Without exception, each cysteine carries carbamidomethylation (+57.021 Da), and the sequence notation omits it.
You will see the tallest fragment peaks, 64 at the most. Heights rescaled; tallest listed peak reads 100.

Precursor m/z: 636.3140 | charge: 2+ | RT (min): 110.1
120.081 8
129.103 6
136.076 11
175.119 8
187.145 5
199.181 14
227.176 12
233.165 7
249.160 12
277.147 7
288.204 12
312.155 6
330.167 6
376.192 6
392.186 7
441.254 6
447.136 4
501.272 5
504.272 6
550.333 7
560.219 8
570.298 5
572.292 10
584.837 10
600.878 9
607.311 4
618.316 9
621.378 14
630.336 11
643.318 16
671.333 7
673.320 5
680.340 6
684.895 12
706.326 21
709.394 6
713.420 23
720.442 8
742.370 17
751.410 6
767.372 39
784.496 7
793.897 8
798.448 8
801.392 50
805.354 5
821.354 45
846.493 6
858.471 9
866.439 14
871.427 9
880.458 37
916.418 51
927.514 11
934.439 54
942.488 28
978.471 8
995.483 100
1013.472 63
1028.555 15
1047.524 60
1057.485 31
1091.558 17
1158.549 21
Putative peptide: LTDAEATEFFK - probable, 90%
Modifications: none | Molecular formula: C58H86N12O20 | Precursor error: +4.2 ppm | Share of listed intensity explained: 12% | Backbone bonds with an ion: 8 of 10 | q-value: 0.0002 | Taxon: Toxoplasma gondii | Measured neutral mass: 1270.613 Da | Order taken from the database: F9-K11
Annotated peaks:
| m/z | ion |
|---|---|
| 1057.49 | y9 |
| 1158.55 | y10 |
| 742.37 | y6 |
| 871.43 | y7 |
| 120.08 | Imm-F |
| 671.33 | y5 |
| 129.10 | y1-H2O |
| 312.16 | b3-H2O |
| 441.25 | y3 |
| 330.17 | b3 |
| 570.30 | y4 |
| 187.15 | a2 |

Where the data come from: Organisms in this study: Homo sapiens and Toxoplasma gondii RH. Experimental condition: strain: RH AP2XII-1 mAID / AP2XI-2 mAID; material: infected human foreskin fibroblast cells; genotype: AP2XII-1 and AP2XI-2 conditional double knockdown (auxin-inducible degron); treatment: indole-3-acetic acid (AP2 depletion); time: 48 h; medium: DMEM with 10% fetal bovine serum. The peptides come from proteins digested with trypsin. Data acquired on Q Exactive HF.